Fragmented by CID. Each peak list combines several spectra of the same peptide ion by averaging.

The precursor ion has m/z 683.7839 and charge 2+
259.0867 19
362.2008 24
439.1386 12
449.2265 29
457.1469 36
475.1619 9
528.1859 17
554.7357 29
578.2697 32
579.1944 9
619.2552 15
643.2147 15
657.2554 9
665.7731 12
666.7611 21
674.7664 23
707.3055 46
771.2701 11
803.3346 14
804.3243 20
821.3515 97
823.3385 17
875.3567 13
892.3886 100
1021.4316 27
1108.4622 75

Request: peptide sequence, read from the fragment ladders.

The 2+ precursor at m/z 683.7839 corresponds to a neutral mass of 1365.553 Da.

Here is the y series, read from the C-terminus and starting from water plus a proton (19.018):
y? 362.2008: +343.1830 = an unread stretch
y? 449.2265: +87.0257 = S
y? 578.2697: +129.0432 = E
y? 707.3055: +129.0358 = E
y? 821.3515: +114.0460 = N
y? 892.3886: +71.0371 = A
y? 1021.4316: +129.0430 = E
y? 1108.4622: +87.0306 = S
Going from the last y ion to the whole peptide (MH+): 258.10 = perhaps E + E

b ions in order from the N-terminus, measured from a proton (1.007):
b2 259.0867: +258.0794 = perhaps E + E
b4 475.1619: +216.0752 = possibly C + L/I, or D + T, or E + S

The steps fix [258.0794 Da]SEANEES[343.1830 Da], where a mass stands for residues that they leave open.

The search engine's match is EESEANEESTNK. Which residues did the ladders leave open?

EE accounts for the 258.0794 gap (calc. 258.085).
TNK accounts for the 343.1830 gap (calc. 343.186).
Its calculated mass is 1365.553 Da, and the precursor gives 1365.553.

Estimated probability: 0.99
Ion assignments: 259.0867 -> b2, 362.2008 -> y3, 449.2265 -> y4, 457.1469 -> b4-H2O, 475.1619 -> b4, 528.1859 -> b5-H2O, 554.7357 -> y10^2, 578.2697 -> y5, 619.2552 -> y11^2, 643.2147 -> b6-NH3, 674.7664 -> parent-H2O^2, 707.3055 -> y6, 771.2701 -> b7-H2O, 803.3346 -> y7-H2O, 804.3243 -> y7-NH3, 821.3515 -> y7, 875.3567 -> y8-NH3, 892.3886 -> y8, 1021.4316 -> y9, 1108.4622 -> y10